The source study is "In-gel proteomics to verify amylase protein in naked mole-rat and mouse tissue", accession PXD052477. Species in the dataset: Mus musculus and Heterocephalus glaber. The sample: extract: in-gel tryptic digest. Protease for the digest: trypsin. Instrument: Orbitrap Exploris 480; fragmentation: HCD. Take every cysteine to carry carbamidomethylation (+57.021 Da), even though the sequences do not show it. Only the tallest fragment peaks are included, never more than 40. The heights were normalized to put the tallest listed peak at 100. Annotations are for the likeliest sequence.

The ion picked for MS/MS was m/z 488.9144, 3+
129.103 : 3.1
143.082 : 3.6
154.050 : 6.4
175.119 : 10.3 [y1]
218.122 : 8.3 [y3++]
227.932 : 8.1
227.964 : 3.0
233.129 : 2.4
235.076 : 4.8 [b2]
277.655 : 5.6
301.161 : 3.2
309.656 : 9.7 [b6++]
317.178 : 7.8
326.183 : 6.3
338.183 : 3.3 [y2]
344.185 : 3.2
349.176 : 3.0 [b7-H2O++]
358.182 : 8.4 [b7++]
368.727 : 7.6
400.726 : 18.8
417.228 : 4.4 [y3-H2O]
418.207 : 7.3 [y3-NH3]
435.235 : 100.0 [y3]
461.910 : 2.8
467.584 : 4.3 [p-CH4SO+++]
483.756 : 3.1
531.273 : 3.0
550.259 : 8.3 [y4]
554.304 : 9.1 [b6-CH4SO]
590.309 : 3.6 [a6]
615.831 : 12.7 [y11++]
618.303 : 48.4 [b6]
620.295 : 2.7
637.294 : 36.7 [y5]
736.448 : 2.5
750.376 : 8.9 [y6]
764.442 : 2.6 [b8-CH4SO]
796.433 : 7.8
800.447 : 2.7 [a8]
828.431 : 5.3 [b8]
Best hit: SM[+15.9949]LRGGPLSDPYR, firm
Modified residues: oxidation on M2
Chemical formula: C62H101N19O20S
Monoisotopic mass: 1463.7191 Da
Precursor error: +1.5 ppm
Explained intensity: 75%
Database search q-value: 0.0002
Neutral mass: 1463.721 Da